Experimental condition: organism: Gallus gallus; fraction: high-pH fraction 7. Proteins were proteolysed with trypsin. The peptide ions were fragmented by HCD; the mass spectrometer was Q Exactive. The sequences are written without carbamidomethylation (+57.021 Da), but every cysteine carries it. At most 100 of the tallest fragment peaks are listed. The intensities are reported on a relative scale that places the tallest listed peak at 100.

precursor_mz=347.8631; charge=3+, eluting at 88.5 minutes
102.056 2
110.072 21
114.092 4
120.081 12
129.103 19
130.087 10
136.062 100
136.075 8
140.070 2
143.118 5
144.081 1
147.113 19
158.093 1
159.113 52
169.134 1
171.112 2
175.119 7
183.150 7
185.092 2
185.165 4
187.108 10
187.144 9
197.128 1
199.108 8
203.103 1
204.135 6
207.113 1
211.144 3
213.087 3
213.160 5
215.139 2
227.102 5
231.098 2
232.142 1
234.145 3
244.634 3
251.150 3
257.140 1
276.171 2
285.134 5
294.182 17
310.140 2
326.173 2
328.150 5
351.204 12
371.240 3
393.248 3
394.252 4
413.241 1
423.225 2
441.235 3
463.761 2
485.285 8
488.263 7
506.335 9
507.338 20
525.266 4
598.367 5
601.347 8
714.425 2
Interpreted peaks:
102.056  imm E
110.072  imm H
120.081  imm F
129.103  y1-H2O
130.087  y1-NH3
147.113  y1
187.108  y2-NH3
199.108  a2
204.135  y2
227.102  b2
244.634  y4(2+)
310.140  b3-H2O
328.150  b3
351.204  y3
413.241  a4
423.225  b4-H2O
441.235  b4
463.761  y8-H2O(2+)
488.263  y4
601.347  y5
714.425  y6
First choice: PETILHFGK (confident, 99%)
Monoisotopic mass: 1040.5655 Da; Error: +1.9 ppm; Share of listed intensity explained: 34%; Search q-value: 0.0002; Protein match: Adenosine deaminase (ADA, Q5ZKP6); Location: 25-33; Observed mass: 1040.567 Da; Stretches of unproven order: P1-E2